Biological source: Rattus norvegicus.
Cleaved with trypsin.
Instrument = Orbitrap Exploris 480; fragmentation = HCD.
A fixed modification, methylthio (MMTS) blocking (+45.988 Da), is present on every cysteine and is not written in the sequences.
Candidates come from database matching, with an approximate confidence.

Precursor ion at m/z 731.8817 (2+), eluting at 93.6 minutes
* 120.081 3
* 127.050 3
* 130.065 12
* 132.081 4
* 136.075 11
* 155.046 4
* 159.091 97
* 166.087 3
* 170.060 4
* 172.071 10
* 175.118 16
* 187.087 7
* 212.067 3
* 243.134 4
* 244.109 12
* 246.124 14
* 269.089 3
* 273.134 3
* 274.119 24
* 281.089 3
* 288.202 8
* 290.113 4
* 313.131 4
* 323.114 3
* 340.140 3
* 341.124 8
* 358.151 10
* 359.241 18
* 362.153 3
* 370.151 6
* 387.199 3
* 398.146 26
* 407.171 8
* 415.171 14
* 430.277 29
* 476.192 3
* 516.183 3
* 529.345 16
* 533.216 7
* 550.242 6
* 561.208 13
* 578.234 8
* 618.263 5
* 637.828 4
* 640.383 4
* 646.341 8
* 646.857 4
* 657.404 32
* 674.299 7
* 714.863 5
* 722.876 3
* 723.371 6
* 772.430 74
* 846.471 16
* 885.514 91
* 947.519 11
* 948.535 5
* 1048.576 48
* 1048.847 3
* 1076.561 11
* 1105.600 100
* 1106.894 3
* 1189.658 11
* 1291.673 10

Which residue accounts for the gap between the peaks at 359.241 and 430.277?
Gap 71.036: alanine (A), residue mass 71.037.

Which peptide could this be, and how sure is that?
GNWGYLDQVAALR
ID confidence: 0.99

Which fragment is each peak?
175.118 y1
288.202 y2
359.241 y3
430.277 y4
529.345 y5
657.404 y6
772.430 y7
885.514 y8
1048.576 y9
1105.600 y10
1291.673 y11
646.341 y11++
172.071 b2
358.151 b3
415.171 b4
578.234 b5
637.828 y11-NH3++
155.046 b2-NH3
340.140 b3-H2O
341.124 b3-NH3
398.146 b4-NH3
561.208 b5-NH3
674.299 b6-NH3
550.242 a5
722.876 precursor-H2O++
244.109 internal WG
407.171 internal WGY
136.075 immonium Y
159.091 immonium W

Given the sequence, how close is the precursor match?
The m/z calculates to 731.8755, so the error is +8.5 ppm.